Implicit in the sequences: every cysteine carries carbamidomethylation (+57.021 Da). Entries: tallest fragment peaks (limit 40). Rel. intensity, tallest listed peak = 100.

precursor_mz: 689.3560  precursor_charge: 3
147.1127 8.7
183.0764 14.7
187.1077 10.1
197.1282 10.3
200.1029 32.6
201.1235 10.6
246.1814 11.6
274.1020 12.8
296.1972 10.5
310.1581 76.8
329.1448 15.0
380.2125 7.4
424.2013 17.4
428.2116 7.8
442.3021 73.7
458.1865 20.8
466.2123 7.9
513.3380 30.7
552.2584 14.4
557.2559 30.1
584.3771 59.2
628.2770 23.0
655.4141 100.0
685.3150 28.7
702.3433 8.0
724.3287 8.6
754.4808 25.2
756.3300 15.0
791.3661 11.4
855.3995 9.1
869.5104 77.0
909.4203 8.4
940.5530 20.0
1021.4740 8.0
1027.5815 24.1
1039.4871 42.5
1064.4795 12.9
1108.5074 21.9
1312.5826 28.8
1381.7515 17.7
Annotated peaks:
147.1127 y1
246.1814 y2
442.3021 y4
513.3380 y5
584.3771 y6
655.4141 y7
754.4808 y8
869.5104 y9
940.5530 y10
1027.5815 y11
1381.7515 y12
200.1029 b2
329.1448 b3
458.1865 b4
557.2559 b5
685.3150 b6
1039.4871 b7
1312.5826 b10
183.0764 b2-NH3
1021.4740 b7-H2O
1108.5074 b8-H2O
197.1282 int(PV)
274.1020 int(SAD)
296.1972 int(PVV)
628.2770 int(K[+226.0776]SAD)
Sequence: AQEEVQK[+226.0776]SADVAAAPVVK (fairly high)
PTMs: biotinylation on K7 | Share of listed intensity explained: 77% | Backbone bonds with an ion: 15 of 17 | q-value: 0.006 | Residues whose order the peaks leave open: A1-Q2, P15-V16

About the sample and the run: The sample was sourced from Arabidopsis thaliana. Conditions of this sample: strain: Col-0; material: root; treatment: biotin 150 µM, 1 h; extract: streptavidin pull-down of biotinylated proteins. The enzyme used for digestion was trypsin. Instrument | Q Exactive HF. Peaks come from MaxQuant's processed lists, in which most multiply charged fragments are given as 1+.